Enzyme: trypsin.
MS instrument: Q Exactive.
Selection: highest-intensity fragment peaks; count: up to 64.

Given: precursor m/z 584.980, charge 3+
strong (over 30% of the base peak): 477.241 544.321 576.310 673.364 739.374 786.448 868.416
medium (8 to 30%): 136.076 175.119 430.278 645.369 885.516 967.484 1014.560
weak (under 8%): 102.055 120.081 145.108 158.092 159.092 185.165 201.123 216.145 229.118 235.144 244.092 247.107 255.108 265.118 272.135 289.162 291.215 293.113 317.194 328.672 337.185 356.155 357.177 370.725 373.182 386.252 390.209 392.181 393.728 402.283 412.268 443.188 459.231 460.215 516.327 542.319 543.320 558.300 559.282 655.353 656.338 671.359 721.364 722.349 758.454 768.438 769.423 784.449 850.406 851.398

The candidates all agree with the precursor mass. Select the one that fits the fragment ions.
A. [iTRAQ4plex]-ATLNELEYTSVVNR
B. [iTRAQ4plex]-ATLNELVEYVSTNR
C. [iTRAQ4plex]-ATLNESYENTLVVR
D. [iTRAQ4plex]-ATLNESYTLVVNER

The answer is B. Matching the b and y ions to the spectrum gives 9 for A, 16 for B, 6 for C and 6 for D.

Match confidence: 99%
Marked peaks: 102.06 = imm E, 136.08 = imm Y, 145.11 = intact tag, 158.09 = y1-NH3, 175.12 = y1, 201.12 = int. VE-CO, 216.15 = b1, 229.12 = int. VE, 244.09 = int. NE, 265.12 = int. EY-CO, 272.14 = y2-NH3, 289.16 = y2, 293.11 = int. EY, 317.19 = b2, 357.18 = int. LNE, 373.18 = y3-NH3, 390.21 = y3, 392.18 = int. VEY, 402.28 = a3, 412.27 = b3-H2O, 430.28 = b3, 459.23 = y4-H2O, 460.22 = y4-NH3, 477.24 = y4, 516.33 = a4, 544.32 = b4, 558.30 = y5-H2O, 559.28 = y5-NH3, 576.31 = y5, 645.37 = a5, 655.35 = b5-H2O, 656.34 = b5-NH3, 673.36 = b5, 721.36 = y6-H2O, 722.35 = y6-NH3, 739.37 = y6, 758.45 = a6, 768.44 = b6-H2O, 769.42 = b6-NH3, 786.45 = b6, 850.41 = y7-H2O, 868.42 = y7, 885.52 = b7, 967.48 = y8, 1014.56 = b8